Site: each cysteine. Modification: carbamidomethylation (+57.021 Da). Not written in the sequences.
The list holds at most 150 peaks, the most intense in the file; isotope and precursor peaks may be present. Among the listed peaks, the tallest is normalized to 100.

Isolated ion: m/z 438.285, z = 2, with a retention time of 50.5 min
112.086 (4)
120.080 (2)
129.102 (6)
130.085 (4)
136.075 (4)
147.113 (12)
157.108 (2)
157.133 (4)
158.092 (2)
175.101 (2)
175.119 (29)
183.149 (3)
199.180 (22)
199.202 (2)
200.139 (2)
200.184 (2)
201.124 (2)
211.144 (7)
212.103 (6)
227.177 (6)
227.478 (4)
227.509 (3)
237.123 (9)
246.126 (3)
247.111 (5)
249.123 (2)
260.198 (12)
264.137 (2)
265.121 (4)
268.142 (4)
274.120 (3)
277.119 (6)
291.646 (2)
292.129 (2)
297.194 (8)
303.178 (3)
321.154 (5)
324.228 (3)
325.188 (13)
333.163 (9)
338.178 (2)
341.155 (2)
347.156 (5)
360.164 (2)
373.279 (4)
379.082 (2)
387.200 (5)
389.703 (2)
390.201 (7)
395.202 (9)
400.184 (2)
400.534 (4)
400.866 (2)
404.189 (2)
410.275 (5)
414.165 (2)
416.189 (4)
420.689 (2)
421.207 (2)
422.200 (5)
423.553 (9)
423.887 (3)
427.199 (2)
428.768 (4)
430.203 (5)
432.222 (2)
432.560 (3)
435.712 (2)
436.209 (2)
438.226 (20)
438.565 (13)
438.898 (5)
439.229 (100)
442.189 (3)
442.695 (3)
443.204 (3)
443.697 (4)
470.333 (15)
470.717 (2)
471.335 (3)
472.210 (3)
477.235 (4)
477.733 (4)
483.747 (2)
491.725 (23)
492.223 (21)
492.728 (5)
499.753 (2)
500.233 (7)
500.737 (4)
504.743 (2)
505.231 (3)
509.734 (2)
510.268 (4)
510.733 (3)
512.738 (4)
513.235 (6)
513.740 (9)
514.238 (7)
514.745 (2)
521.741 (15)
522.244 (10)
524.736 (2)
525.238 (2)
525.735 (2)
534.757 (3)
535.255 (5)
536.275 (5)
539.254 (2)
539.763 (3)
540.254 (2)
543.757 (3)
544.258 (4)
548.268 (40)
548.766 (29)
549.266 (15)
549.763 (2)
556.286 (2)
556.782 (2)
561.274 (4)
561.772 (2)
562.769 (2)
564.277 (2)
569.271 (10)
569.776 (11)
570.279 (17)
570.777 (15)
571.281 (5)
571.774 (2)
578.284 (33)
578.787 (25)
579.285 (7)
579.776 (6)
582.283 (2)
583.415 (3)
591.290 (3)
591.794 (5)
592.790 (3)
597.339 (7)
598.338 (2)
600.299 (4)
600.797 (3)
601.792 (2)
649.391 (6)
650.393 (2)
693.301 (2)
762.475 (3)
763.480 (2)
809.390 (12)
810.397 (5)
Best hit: LIEFLLK 90%
PTMs: none
Observed mass: 874.555 Da
Matched peaks: Imm-F = 120.080 | y1-H2O = 129.102 | y1-NH3 = 130.085 | y1 = 147.113 | a2 = 199.180 | a2 isotope = 200.184 | b2 = 227.177 | y2 = 260.198 | y3 = 373.279 | y5 = 649.391 | y5 isotope = 650.393 | y6 = 762.475 | y6 isotope = 763.480

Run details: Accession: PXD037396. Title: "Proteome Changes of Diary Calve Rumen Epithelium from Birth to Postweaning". Taxon: Bos taurus. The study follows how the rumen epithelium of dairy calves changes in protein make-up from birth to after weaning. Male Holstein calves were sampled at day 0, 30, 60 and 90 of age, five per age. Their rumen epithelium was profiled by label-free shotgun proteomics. Recorded for this sample: strain: Holstein; material: rumen epithelium. Proteins were subjected to digestion with trypsin. MS instrument: Q Exactive HF | fragmentation: HCD.